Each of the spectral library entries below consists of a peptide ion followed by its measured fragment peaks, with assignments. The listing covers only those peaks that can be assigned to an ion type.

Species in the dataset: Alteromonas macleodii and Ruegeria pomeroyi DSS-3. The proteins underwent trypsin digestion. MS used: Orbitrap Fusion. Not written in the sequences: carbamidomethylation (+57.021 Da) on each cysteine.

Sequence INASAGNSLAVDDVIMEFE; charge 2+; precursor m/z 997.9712
<p m="295.128" h="100"/> <y2>
<p m="261.090" h="46"/> <internal ME>
<p m="330.129" h="31"/> <internal VDD>
<p m="1228.578" h="27"/> <b13>
<p m="443.215" h="19"/> <internal DDVI>
<p m="1327.642" h="18"/> <b14>
<p m="245.131" h="17"/> <internal IM>
<p m="217.136" h="15"/> <internal IM-CO>
<p m="374.173" h="13"/> <internal IME>
<p m="228.134" h="13"/> <b2>
<p m="401.163" h="13"/> <internal AVDD>
<p m="899.455" h="13"/> <b10>
<p m="1310.622" h="12"/> <b14-NH3>
<p m="277.118" h="12"/> <y2-H2O>
<p m="299.171" h="11"/> <b3>
<p m="408.156" h="11"/> <internal MEF>
<p m="555.211" h="9"/> <y4>
<p m="811.395" h="9"/> <b9-NH3>
<p m="715.332" h="9"/> <b8>
<p m="882.438" h="9"/> <b10-NH3>
<p m="233.095" h="8"/> <internal ME-CO>
<p m="386.203" h="8"/> <b4>
<p m="828.419" h="8"/> <b9>
<p m="406.159" h="7"/> <y3-H2O>
<p m="881.446" h="7"/> <b10-H2O>
<p m="628.299" h="7"/> <b7>
<p m="611.276" h="6"/> <b7-NH3>
<p m="186.087" h="6"/> <internal NA>
<p m="368.192" h="6"/> <b4-H2O>
<p m="981.497" h="6"/> <b11-NH3>
<p m="697.324" h="6"/> <b8-H2O>
<p m="698.314" h="6"/> <b8-NH3>
Estimated probability: 98%

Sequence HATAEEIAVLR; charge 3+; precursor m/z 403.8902
<p m="458.308" h="100"/> <y4>
<p m="175.119" h="45"/> <y1>
<p m="639.271" h="44"/> <b6>
<p m="209.103" h="39"/> <b2>
<p m="387.271" h="37"/> <y3>
<p m="288.203" h="29"/> <y2>
<p m="510.231" h="27"/> <b5>
<p m="571.395" h="22"/> <y5>
<p m="381.188" h="20"/> <b4>
<p m="271.176" h="18"/> <y2-NH3>
<p m="621.261" h="14"/> <b6-H2O>
<p m="158.092" h="12"/> <y1-NH3>
<p m="185.165" h="12"/> <internal VL-CO>
<p m="310.150" h="10"/> <b3>
<p m="171.113" h="10"/> <internal AV>
<p m="492.219" h="9"/> <b5-H2O>
<p m="363.176" h="9"/> <b4-H2O>
<p m="181.108" h="7"/> <a2>
<p m="611.277" h="7"/> <a6>
<p m="185.128" h="6"/> <internal IA>
<p m="157.134" h="6"/> <internal IA-CO>
<p m="302.137" h="6"/> <internal TAE>
<p m="752.353" h="4"/> <b7>
<p m="482.232" h="4"/> <a5>
<p m="213.159" h="4"/> <internal VL>
<p m="700.433" h="4"/> <y6>
<p m="292.138" h="4"/> <b3-H2O>
Estimated probability: 99%

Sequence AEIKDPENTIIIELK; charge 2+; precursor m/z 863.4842
<p m="1170.679" h="100"/> <y10 isotope>
<p m="201.087" h="95"/> <b2>
<p m="557.292" h="87"/> <b5>
<p m="1169.675" h="82"/> <y10>
<p m="242.186" h="63"/> <y2-H2O>
<p m="260.196" h="53"/> <y2>
<p m="1285.707" h="52"/> <y11 isotope>
<p m="1284.704" h="40"/> <y11>
<p m="357.213" h="35"/> <internal IKD>
<p m="502.323" h="35"/> <y4>
<p m="173.092" h="29"/> <a2>
<p m="371.228" h="26"/> <y3-H2O>
<p m="389.239" h="25"/> <y3>
<p m="615.407" h="24"/> <y5>
<p m="314.170" h="21"/> <b3>
<p m="555.275" h="21"/> <internal PENTI>
<p m="707.403" h="21"/> <y12²⁺ isotope>
<p m="244.129" h="20"/> <internal KD>
<p m="668.361" h="19"/> <internal PENTII>
<p m="706.905" h="17"/> <y12²⁺>
<p m="783.382" h="16"/> <b7>
<p m="442.192" h="16"/> <internal PENT>
<p m="539.279" h="16"/> <b5-H2O>
<p m="341.146" h="16"/> <internal PEN>
<p m="1111.558" h="15"/> <b10>
<p m="243.134" h="14"/> <internal EI>
<p m="199.107" h="13"/> <internal PE-CO>
<p m="227.101" h="13"/> <internal PE>
<p m="213.086" h="12"/> <internal DP>
<p m="998.477" h="12"/> <b9>
<p m="215.139" h="10"/> <internal TI>
<p m="1412.807" h="10"/> <y12>
<p m="442.264" h="10"/> <b4>
<p m="547.280" h="10"/> <b10-H2O²⁺>
<p m="356.216" h="9"/> <internal IIE>
<p m="491.237" h="9"/> <b9-H2O²⁺ isotope>
<p m="227.174" h="8"/> <internal II>
<p m="1267.672" h="8"/> <y11-NH3>
<p m="585.338" h="8"/> <y10²⁺>
<p m="763.439" h="8"/> <y13²⁺>
<p m="490.736" h="8"/> <b9-H2O²⁺>
Estimated probability: 99%

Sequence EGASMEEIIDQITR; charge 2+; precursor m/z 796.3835
<p m="1116.587" h="100"/> <y9>
<p m="745.418" h="93"/> <y6>
<p m="987.544" h="79"/> <y8>
<p m="858.503" h="69"/> <y7>
<p m="517.309" h="68"/> <y4>
<p m="632.335" h="66"/> <y5>
<p m="327.129" h="46"/> <b4-H2O>
<p m="1247.628" h="41"/> <y10>
<p m="1334.660" h="32"/> <y11>
<p m="187.071" h="27"/> <b2>
<p m="276.166" h="23"/> <y2>
<p m="175.119" h="22"/> <y1>
<p m="261.090" h="19"/> <internal ME>
<p m="1098.576" h="17"/> <y9-H2O>
<p m="258.108" h="17"/> <b3>
<p m="458.169" h="15"/> <b5-H2O>
<p m="389.250" h="15"/> <y3>
<p m="259.092" h="14"/> <internal EE>
<p m="169.060" h="13"/> <b2-H2O>
<p m="390.132" h="12"/> <internal MEE>
<p m="219.079" h="12"/> <internal SM>
<p m="345.140" h="12"/> <b4>
<p m="587.211" h="11"/> <b6-H2O>
<p m="191.084" h="11"/> <internal SM-CO>
<p m="240.097" h="10"/> <b3-H2O>
<p m="500.284" h="9"/> <y4-NH3>
<p m="716.252" h="9"/> <b7-H2O>
<p m="357.177" h="9"/> <internal IDQ>
<p m="969.538" h="9"/> <y8-H2O>
<p m="348.121" h="9"/> <internal SME>
<p m="159.076" h="8"/> <a2>
<p m="477.163" h="7"/> <internal SMEE>
<p m="244.092" h="7"/> <internal DQ>
<p m="330.110" h="6"/> <internal SME-H2O>
<p m="372.175" h="6"/> <internal EEI>
<p m="259.137" h="6"/> <y2-NH3>
<p m="241.080" h="5"/> <internal EE-H2O>
<p m="216.098" h="5"/> <internal GAS>
<p m="201.069" h="5"/> <internal SM-H2O>
<p m="734.261" h="5"/> <b7>
<p m="476.180" h="5"/> <b5>
<p m="615.309" h="5"/> <y5-NH3>
<p m="233.094" h="4"/> <internal ME-CO>
<p m="605.223" h="4"/> <b6>
<p m="847.352" h="4"/> <b8>
<p m="354.166" h="4"/> <internal EEI-H2O>
<p m="158.092" h="3"/> <y1-NH3>
Estimated probability: 99%

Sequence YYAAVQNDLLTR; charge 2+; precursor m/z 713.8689
<p m="299.138" h="100"/> <a2>
<p m="1100.601" h="75"/> <y10>
<p m="859.461" h="57"/> <y7>
<p m="327.133" h="51"/> <b2>
<p m="1029.568" h="42"/> <y9>
<p m="398.170" h="41"/> <b3>
<p m="958.535" h="41"/> <y8>
<p m="175.119" h="33"/> <y1>
<p m="502.334" h="26"/> <y4>
<p m="731.403" h="26"/> <y6>
<p m="306.144" h="13"/> <internal YAA>
<p m="842.437" h="12"/> <y7-NH3>
<p m="235.107" h="11"/> <internal YA>
<p m="276.166" h="10"/> <y2>
<p m="242.149" h="10"/> <internal AAV>
<p m="469.205" h="10"/> <b4>
<p m="1038.492" h="7"/> <b9>
<p m="617.360" h="7"/> <y5>
<p m="228.134" h="7"/> <internal VQ>
<p m="389.251" h="7"/> <y3>
<p m="171.112" h="7"/> <internal AV>
Estimated probability: 99%

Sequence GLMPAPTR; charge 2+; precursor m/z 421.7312
<p m="541.309" h="100"/> <y5>
<p m="175.119" h="47"/> <y1>
<p m="373.219" h="31"/> <y3>
<p m="169.097" h="20"/> <internal PA>
<p m="271.157" h="19"/> <y5²⁺>
<p m="171.113" h="16"/> <b2>
<p m="444.258" h="13"/> <y4>
<p m="356.191" h="13"/> <y3-NH3>
<p m="672.350" h="9"/> <y6>
<p m="158.092" h="7"/> <y1-NH3>
<p m="199.107" h="3"/> <internal PT>
Estimated probability: 99%